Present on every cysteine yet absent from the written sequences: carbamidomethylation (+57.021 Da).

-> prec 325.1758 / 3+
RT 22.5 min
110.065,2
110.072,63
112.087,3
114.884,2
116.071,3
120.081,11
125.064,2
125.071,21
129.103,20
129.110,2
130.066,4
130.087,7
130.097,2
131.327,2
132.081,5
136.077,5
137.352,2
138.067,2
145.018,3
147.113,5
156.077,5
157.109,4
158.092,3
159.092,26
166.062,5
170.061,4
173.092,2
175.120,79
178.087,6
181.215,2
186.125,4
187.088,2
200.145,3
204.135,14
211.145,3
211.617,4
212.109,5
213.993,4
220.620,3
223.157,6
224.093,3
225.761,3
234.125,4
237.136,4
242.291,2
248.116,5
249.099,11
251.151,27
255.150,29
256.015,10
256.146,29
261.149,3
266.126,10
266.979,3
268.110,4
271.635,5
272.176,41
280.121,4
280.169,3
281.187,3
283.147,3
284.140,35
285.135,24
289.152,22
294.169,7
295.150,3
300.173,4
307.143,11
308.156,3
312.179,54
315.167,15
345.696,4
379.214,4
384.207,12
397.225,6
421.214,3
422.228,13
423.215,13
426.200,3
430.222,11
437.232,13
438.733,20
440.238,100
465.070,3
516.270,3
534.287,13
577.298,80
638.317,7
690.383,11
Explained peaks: 175.120 y1 | 312.179 y2 | 440.238 y3 | 220.620 y3^2 | 577.298 y4 | 289.152 y4^2 | 690.383 y5 | 345.696 y5^2 | 438.733 y6^2 | 284.140 b2 | 397.225 b3 | 534.287 b4 | 157.109 y1-H2O | 158.092 y1-NH3 | 294.169 y2-H2O | 295.150 y2-NH3 | 422.228 y3-H2O | 423.215 y3-NH3 | 212.109 y3-NH3^2 | 430.222 y6-NH3^2 | 379.214 b3-H2O | 516.270 b4-H2O | 256.146 a2 | 223.157 internal LH-CO | 251.151 internal LH | 266.126 internal HQ | 272.176 internal WL-CO | 300.173 internal WL | 437.232 internal WLH | 110.072 immonium H | 112.087 immonium R-NH3 | 159.092 immonium W
Interpretation: PWLHQHR
Reliability: near certain
PTMs: none | Elemental formula: C45H64N16O9 | Calculated mass: 972.5042 Da | Intensity explained: 68% | Source protein: E3 ubiquitin-protein ligase RNF43 (RNF43, Q68DV7) | Position in protein: 301-307 | Residues the ladder does not order: none

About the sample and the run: Sample species: Homo sapiens. Fragmentation was carried out by HCD.